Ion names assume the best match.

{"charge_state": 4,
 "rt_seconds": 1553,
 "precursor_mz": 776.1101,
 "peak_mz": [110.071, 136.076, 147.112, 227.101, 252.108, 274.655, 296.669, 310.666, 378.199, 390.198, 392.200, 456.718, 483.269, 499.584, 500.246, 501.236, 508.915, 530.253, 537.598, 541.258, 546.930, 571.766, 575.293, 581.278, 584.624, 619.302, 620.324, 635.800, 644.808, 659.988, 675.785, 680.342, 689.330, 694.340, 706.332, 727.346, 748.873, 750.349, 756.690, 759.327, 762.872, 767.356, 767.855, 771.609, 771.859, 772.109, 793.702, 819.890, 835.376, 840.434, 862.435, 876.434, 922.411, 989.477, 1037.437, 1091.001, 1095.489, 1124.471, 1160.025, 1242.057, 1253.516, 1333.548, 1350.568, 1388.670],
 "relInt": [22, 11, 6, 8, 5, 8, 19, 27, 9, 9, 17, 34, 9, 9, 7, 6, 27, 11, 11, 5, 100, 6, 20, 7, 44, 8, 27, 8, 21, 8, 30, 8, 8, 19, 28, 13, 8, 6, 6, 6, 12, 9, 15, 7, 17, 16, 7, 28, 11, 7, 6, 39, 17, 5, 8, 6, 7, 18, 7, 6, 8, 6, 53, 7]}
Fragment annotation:
mz,ion
110.071,imm. H
136.076,imm. Y
147.112,y1
227.101,internal PE
252.108,internal HN
310.666,b6^2+
390.198,y3
392.200,b7^2+
456.718,b8^2+
483.269,b5
500.246,y4-H2O
501.236,y4-NH3
508.915,b13^3+
530.253,b9^2+
546.930,b14^3+
571.766,b10-H2O^2+
584.624,b15^3+
619.302,y5
620.324,b6
635.800,b11-H2O^2+
644.808,b11^2+
659.988,b17^3+
675.785,y12^2+
694.340,b12^2+
706.332,y6
727.346,b19^3+
762.872,b13^2+
771.609,p-H2O^4+
771.859,p-NH3^4+
772.109,p-NH3^4+ 13C
819.890,b14^2+
835.376,y7
876.434,b15^2+
922.411,y8
989.477,b17^2+
1037.437,y9
1095.489,y19^2+
1124.471,y10
1160.025,y20^2+
1242.057,b22^2+
1253.516,y11
1333.548,y12-NH3
1350.568,y12
Proposed peptide: TRAPGHYEFTQVHNLPESDSESTQNEK
ID confidence: 99%
Next best: none found
Modified residues: none
Chemical formula: C131H197N39O49
Bonds covered: 19 of 26
Residues the ladder does not order: T1-G5, T10-Q11, T23-Q24, N25-E26

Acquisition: Conditions of this sample: run type: standard. Fragmentation by HCD. The sample consists of synthetic peptides.